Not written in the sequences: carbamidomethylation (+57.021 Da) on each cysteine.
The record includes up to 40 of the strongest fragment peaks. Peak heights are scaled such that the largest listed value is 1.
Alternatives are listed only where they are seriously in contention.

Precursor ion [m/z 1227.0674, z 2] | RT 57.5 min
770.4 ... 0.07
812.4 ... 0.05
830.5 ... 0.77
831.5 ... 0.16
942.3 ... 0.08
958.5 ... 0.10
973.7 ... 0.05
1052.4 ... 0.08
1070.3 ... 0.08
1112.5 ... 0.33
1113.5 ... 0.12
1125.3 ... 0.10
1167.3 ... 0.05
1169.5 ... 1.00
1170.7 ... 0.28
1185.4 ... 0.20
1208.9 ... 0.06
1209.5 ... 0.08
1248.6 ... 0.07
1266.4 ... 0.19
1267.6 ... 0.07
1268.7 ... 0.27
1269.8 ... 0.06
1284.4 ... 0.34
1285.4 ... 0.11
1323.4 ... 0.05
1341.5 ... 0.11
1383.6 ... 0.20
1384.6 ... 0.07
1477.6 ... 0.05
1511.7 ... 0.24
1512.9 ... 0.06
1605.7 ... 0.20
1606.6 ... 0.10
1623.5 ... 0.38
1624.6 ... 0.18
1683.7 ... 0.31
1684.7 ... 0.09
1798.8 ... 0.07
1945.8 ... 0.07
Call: unknown
Precursor neutral mass: 2452.120 Da

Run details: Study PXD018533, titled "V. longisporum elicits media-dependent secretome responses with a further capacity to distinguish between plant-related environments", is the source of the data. Organism(s): Verticillium longisporum. The sample: strain: Vl43; material: culture supernatant (exoproteome); medium: simulated xylem medium; time: 4 days in test medium after 4 days pre-culture. Enzyme: trypsin. Tandem mass spectra were obtained on LTQ Orbitrap Velos by means of CID fragmentation. The fragment scans are low resolution (about ±0.5 m/z).